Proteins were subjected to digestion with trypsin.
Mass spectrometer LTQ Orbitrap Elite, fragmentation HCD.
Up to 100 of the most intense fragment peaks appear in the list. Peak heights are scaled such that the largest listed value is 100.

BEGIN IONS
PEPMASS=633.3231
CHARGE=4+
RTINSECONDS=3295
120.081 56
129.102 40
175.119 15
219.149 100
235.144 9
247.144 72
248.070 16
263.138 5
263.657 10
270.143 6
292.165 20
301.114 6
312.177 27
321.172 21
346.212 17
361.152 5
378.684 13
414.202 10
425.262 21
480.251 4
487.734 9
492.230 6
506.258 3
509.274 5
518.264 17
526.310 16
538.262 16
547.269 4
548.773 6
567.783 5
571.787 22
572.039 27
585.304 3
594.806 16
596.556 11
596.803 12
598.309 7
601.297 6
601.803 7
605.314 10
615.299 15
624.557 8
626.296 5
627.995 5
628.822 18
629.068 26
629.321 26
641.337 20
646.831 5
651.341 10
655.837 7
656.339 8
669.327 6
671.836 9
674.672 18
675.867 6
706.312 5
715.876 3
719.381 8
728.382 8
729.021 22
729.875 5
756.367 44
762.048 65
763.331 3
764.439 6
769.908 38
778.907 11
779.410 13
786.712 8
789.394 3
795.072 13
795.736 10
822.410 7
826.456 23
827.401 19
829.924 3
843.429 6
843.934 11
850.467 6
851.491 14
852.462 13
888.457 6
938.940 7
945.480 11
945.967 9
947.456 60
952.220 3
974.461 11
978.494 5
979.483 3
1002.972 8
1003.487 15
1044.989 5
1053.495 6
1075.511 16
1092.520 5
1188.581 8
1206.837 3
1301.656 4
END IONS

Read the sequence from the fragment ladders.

For precursor m/z 633.3231 and charge 4+: neutral mass 2529.263 Da.

y ladder, read from the C-terminal end, beginning with water plus a proton (19.018):
y1 175.119: +156.101 = R
y2 312.177: +137.058 = H
y3 425.262: +113.085 = L/I
y4 526.310: +101.048 = T
y5 641.337: +115.027 = D
y6 756.367: +115.030 = D
y7 827.401: +71.034 = A
y8 974.461: +147.060 = F
y9 1075.511: +101.050 = T
y10 1188.581: +113.070 = L/I
Gap from the last y ion to MH+: 1341.69 = a gap of unknown composition

The b series is read from the N-terminus and starts from a proton (1.007):
b2 247.144: +246.137 = perhaps F + V (order unknown)
b3 346.212: +99.068 = V
b4 509.274: +163.062 = Y
b? 978.494: +469.220 = a gap of unknown composition
b? 1092.520: +114.026 = N

Between the cleavages of b 1092.520 and y 1188.581, by the precursor mass: 250.18 = a gap of unknown composition

These steps get as far as [gap 246.137]VY[gap 469.220]N[gap 250.18]LTFADDTLHR, leaving the gaps open. L = Leu or Ile.

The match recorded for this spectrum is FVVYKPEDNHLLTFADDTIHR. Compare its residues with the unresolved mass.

246.137 = FV (calculated 246.137)
469.220 = KPED (calculated 469.217)
250.18 = HL (calculated 250.143)
The whole peptide comes to 2529.265 Da, against 2529.263 measured.

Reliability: near certain
Marked peaks: immonium F 120.081, y1 175.119, a2 219.149, internal-VY-CO 235.144, b2 247.144, internal-VY 263.138, y4 2+ 263.657, internal-YK 292.165, y2 312.177, y5 2+ 321.172, b3 346.212, y6 2+ 378.684, y7 2+ 414.202, y3 425.262, y12 3+ 480.251, y8 2+ 487.734, b4 509.274, y13 3+ 518.264, y4 526.310, y9 2+ 538.262, y19 4+ 571.787, y19 4+ iso1 572.039, y10 2+ 594.806, y20 4+ 596.556, y20 4+ iso1 596.803, b10 2+ 615.299, parent-H2O 4+ 628.822, parent-NH3 4+ 629.068, parent-NH3 4+ iso1 629.321, y5 641.337, y11 2+ 651.341, b11 2+ 671.836, y17 3+ 674.672, internal-PEDNHL 706.312, b12-H2O 2+ 719.381, b12 2+ 728.382, y18 3+ 729.021, y6 756.367, y19 3+ 762.048, b13-H2O 2+ 769.908, b13 2+ 778.907, b13 2+ iso1 779.410, y20 3+ 795.072, y7 827.401, b14-H2O 2+ 843.429, b14-NH3 2+ 843.934, y16-NH3 2+ 938.940, b16 2+ 945.480, y16 2+ 947.456, y8 974.461, b8 978.494, b17 2+ 1002.972, b18-NH3 2+ 1044.989, b18 2+ 1053.495, y9 1075.511, b9 1092.520, y10 1188.581